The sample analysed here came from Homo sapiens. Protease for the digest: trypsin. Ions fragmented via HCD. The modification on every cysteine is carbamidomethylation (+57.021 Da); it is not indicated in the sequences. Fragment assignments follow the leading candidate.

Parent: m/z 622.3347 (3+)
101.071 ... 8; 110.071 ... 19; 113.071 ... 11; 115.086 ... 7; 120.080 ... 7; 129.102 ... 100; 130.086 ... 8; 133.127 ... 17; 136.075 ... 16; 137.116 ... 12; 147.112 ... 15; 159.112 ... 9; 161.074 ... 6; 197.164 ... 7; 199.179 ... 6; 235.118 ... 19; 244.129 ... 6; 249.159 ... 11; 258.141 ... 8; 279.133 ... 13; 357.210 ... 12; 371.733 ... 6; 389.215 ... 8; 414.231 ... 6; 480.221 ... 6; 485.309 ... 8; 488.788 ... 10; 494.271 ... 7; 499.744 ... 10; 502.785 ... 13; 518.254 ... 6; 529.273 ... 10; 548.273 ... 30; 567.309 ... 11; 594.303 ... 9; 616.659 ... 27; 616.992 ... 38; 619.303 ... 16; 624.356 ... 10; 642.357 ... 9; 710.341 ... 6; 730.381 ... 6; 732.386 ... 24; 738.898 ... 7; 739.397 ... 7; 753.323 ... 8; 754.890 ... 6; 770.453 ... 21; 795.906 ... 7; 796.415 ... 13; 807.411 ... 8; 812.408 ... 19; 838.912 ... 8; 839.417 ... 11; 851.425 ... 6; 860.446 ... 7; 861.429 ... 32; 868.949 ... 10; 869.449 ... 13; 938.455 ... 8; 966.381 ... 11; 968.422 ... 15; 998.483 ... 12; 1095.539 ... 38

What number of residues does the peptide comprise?
15 residues in total.

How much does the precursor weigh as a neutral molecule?
With 1.00728 as the proton mass, (m/z − 1.00728) × 3 = 1863.982 Da.

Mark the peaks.
147.11 is y1 +K, 389.22 is y3 +NQ, 518.25 is y4 +E, 619.30 is y5 +T, 732.39 is y6 +L, 861.43 is y7 +E, 998.48 is y8 +H, 499.74 is y8^2, 1095.54 is y9 +P, 548.27 is y9^2, 754.89 is y12^2 +KWV, 812.41 is y13^2 +D, 868.95 is y14^2 +L, 357.21 is b3 +KLD, 485.31 is b4 +K, 770.45 is b6 +WV, 502.79 is b8^2 +PH, 567.31 is b9^2 +E, 738.90 is b12^2 +LTE, 795.91 is b13^2 +N, 129.10 is y1-18, 130.09 is y1-17, 258.14 is y2-17, 860.45 is y14-17^2, 494.27 is b8-17^2, 730.38 is b12-17^2, 851.43 is b14-17^2, 616.66 is precursor-17^3, 235.12 is int(PH), 244.13 is int(DK), 529.27 is int(DKWV), 101.07 is imm. Q, 110.07 is imm. H, 616.99 is precursor-17^3 13C, 739.40 is b12^2 13C, 796.42 is b13^2 13C, 869.45 is y14^2 13C

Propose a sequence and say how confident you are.
#1 KLDKWVPHELTENQK (very strong)

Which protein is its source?
Histone-lysine N-methyltransferase SETMAR (SETMAR, Q53H47), residues 455 to 469.